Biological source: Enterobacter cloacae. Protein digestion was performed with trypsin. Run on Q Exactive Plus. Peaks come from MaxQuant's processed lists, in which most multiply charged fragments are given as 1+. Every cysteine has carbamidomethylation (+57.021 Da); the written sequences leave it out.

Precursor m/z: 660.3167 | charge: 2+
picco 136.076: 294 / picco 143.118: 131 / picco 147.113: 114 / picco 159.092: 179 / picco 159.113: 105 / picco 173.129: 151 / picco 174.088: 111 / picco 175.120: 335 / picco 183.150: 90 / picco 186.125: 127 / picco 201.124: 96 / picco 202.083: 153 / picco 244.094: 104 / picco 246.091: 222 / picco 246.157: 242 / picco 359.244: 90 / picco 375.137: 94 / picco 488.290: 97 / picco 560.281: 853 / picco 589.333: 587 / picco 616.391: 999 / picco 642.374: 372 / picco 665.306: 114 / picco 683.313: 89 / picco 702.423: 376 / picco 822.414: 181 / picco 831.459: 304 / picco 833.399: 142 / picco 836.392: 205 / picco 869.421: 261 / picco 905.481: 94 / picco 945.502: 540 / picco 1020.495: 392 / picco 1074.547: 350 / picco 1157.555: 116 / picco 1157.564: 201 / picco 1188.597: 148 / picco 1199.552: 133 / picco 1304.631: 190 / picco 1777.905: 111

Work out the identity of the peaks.
175.120 y(1), 246.157 y(2), 359.244 y(3), 488.290 y(4), 589.333 y(5), 702.423 y(6), 831.459 y(7), 945.502 y(8), 1074.547 y(9), 1188.597 y(10), 246.091 b(2), 375.137 b(3)

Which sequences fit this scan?
MNENEITELAR
Match confidence: confident
Close rivals: none found

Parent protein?
Transketolase (P3S46_24440, A0AAW6NWW5), residues 1 to 11 (other genes whose proteins hold it: 6).

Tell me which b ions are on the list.
b2 and b3.

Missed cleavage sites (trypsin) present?
No missed sites.